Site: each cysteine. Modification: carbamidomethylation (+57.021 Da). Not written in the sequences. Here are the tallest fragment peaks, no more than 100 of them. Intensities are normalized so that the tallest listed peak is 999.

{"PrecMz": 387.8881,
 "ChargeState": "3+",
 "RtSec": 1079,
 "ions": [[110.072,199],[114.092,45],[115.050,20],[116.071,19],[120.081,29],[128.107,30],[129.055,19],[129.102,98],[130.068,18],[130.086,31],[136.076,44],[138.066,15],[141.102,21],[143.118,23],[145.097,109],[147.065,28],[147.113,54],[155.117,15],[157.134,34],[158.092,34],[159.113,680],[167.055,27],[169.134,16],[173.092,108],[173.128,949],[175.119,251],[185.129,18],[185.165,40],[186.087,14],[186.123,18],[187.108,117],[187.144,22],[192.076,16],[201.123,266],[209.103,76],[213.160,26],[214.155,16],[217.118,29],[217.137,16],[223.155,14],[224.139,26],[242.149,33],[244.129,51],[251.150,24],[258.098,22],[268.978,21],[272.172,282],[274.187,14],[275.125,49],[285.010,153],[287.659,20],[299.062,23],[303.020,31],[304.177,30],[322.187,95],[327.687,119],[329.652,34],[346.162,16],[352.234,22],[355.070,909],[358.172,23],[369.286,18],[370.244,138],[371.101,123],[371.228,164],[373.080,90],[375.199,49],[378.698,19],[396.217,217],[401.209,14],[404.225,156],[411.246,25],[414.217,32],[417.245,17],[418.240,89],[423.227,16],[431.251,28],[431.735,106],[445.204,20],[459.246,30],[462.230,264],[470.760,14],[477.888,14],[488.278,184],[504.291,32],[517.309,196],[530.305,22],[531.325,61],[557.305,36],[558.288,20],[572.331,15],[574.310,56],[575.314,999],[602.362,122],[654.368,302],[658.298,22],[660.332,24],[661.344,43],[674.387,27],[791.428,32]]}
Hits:
#1 SVLAHHLGATR	99%
Monoisotopic mass: 1160.6414 Da
Mass error: +0.9 ppm
Intensity explained: 31%
Bonds covered: 7 of 10
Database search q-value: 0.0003
Protein match: Vacuolar sorting protein Vps3844 C-terminal domain-containing protein (A0A0F7SN22)
Position in protein: 54-64
Measured neutral mass: 1160.642 Da
Order not shown by the fragments: S1-V2, G8-T10
Peaks accounted for: 175.119 -> y1 +R, 404.225 -> y4 +GAT, 517.309 -> y5 +L, 654.368 -> y6 +H, 327.687 -> y6²⁺, 791.428 -> y7 +H, 396.217 -> y7²⁺, 431.735 -> y8²⁺ +A, 488.278 -> y9²⁺ +L, 187.108 -> b2 +SV, 371.228 -> b4 +LA, 158.092 -> y1-NH3, 423.227 -> y8-NH3²⁺, 159.113 -> a2, 242.149 -> int. LGA, 322.187 -> int. LAH, 346.162 -> int. AHH, 459.246 -> int. LAHH, 110.072 -> Imm-H

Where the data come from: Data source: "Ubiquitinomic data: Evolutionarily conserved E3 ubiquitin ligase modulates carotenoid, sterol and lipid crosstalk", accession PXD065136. The analysed material came from Phaffia rhodozyma. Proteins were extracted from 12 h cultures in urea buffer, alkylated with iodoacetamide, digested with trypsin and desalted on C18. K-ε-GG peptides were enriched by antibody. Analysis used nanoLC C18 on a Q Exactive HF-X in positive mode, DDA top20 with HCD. Recorded for this sample: strain: CBS 6938; material: cells; time: 12 h culture; extract: K-ε-GG ubiquitin remnant peptide enrichment. Proteins were proteolysed with trypsin. MS instrument: Q Exactive HF-X | fragmentation: HCD.